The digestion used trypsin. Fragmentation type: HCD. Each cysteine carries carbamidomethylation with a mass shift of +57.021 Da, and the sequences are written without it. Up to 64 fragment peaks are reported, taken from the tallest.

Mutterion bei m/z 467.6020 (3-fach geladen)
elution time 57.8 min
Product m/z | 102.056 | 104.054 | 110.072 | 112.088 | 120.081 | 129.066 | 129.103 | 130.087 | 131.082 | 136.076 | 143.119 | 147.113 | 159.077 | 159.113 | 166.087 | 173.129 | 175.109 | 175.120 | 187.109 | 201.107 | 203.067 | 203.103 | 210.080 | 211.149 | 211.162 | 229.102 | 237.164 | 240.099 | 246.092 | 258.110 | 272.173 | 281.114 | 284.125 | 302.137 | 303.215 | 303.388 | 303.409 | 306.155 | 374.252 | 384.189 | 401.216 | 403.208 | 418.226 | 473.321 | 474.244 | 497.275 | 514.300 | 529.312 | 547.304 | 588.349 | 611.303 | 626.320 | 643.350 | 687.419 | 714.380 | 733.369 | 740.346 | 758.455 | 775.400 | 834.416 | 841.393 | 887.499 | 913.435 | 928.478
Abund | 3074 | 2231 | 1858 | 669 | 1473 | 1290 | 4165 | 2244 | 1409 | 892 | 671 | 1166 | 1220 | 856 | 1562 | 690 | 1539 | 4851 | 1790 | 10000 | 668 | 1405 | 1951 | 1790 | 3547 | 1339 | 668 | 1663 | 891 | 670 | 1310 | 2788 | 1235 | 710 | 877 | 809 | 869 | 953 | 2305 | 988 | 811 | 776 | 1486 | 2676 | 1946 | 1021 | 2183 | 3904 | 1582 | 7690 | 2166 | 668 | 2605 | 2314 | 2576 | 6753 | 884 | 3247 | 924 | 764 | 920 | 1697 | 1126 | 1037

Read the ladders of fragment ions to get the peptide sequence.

The precursor ion at m/z 467.6020 carries charge 3+, so its neutral mass is 1399.784 Da.

y ions in order from the C-terminus, measured from water plus a proton (19.018):
y1 175.120: +156.102 = R
y2 303.215: +128.095 = K
y3 374.252: +71.037 = A
y4 473.321: +99.069 = V
y5 588.349: +115.028 = D
y6 687.419: +99.070 = V
y7 758.455: +71.036 = A
y8 887.499: +129.044 = E
Subtracting the last y ion from MH+: 513.29 = a gap of unknown composition

b ladder (N-terminus first), start = proton (1.007):
b ion 401.216: +400.209 = a gap of unknown composition
b ion 514.300: +113.084 = L/I
b ion 643.350: +129.050 = E
b ion 714.380: +71.030 = A
b ion 928.478: +214.098 = a gap (could be D + V, in either order)

What the steps support is [400.209 Da]LEAVDVAKR; they leave the rest open. Read L as L or I.

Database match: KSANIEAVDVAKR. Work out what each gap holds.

Gap 400.209 -> KSAN (400.207)
Its calculated mass is 1399.778 Da, and the precursor gives 1399.784.

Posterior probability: 99%
Labelled peaks: 102.056 immonium E | 112.088 immonium R-NH3 | 175.120 y1 | 237.164 y4++ | 303.215 y2 | 374.252 y3 | 384.189 b4-NH3 | 401.216 b4 | 473.321 y4 | 497.275 b5-NH3 | 514.300 b5 | 588.349 y5 | 626.320 b6-NH3 | 643.350 b6 | 687.419 y6 | 714.380 b7 | 758.455 y7 | 887.499 y8 | 928.478 b9